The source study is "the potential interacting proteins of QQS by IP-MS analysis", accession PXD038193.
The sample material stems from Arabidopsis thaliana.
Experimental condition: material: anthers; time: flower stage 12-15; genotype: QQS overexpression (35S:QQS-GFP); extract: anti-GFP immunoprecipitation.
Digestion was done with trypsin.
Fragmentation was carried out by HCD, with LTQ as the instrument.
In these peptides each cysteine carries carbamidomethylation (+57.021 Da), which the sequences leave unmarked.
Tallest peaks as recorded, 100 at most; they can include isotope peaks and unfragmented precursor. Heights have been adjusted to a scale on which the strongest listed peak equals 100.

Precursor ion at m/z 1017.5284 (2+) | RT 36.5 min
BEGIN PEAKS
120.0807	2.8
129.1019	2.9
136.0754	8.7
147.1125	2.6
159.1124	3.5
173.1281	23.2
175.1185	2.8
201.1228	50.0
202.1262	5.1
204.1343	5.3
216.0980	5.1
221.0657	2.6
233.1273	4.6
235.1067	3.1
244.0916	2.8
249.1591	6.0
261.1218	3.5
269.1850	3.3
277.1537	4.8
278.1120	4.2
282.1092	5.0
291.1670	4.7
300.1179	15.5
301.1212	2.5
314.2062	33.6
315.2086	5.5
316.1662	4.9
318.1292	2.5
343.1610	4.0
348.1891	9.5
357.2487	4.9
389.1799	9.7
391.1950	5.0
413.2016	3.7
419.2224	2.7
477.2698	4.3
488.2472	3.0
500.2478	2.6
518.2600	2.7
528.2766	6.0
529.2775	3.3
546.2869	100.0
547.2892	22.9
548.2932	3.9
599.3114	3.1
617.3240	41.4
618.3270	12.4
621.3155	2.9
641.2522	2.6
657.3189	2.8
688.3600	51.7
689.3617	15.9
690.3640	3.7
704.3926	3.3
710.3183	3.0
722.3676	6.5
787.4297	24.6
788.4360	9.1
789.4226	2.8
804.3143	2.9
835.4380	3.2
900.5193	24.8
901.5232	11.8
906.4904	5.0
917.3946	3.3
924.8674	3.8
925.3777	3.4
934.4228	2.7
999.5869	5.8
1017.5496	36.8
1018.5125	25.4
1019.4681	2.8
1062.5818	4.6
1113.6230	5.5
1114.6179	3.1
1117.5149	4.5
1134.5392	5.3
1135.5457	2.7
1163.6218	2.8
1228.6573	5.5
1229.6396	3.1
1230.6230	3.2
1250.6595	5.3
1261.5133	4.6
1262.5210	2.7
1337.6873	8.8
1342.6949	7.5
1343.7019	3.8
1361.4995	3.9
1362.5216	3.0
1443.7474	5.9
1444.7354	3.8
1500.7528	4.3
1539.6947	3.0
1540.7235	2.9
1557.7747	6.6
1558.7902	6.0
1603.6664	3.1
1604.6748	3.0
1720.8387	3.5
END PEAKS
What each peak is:
* 129.10 = y1-H2O
* 136.08 = imm(Y)
* 147.11 = y1
* 173.13 = a2
* 201.12 = b2
* 202.13 = b2 isotope
* 204.13 = y2
* 216.10 = int NT
* 249.16 = int LY-CO
* 277.15 = int LY
* 278.11 = int YN
* 291.17 = y3
* 314.21 = b3
* 315.21 = b3 isotope
* 343.16 = int PTGS
* 348.19 = y4
* 391.20 = int LYN
* 477.27 = b4
* 528.28 = y6-H2O
* 529.28 = y6-H2O isotope
* 546.29 = y6
* 547.29 = y6 isotope
* 548.29 = y6 2nd isotope
* 599.31 = y7-H2O
* 617.32 = y7
* 618.33 = y7 isotope
* 688.36 = y8
* 689.36 = y8 isotope
* 690.36 = y8 2nd isotope
* 722.37 = y15++
* 787.43 = y9
* 788.44 = y9 isotope
* 900.52 = y10
* 901.52 = y10 isotope
* 999.59 = y11
* 1113.62 = y12
* 1114.62 = y12 isotope
* 1117.51 = b10-NH3
* 1134.54 = b10
* 1135.55 = b10 isotope
* 1228.66 = y13
* 1342.69 = y14
* 1343.70 = y14 isotope
* 1443.75 = y15
* 1557.77 = y16
* 1558.79 = y16 isotope
* 1720.84 = y17
Proposed peptides:
  TVLYNTNDNVLVAAPTGSGK 99%
Modifications: none | Error: -0.3 ppm | Bond coverage: 17 of 19 | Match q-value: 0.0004 | Precursor neutral mass: 2033.042 Da | Order taken from the database: T1-V2, P15-T16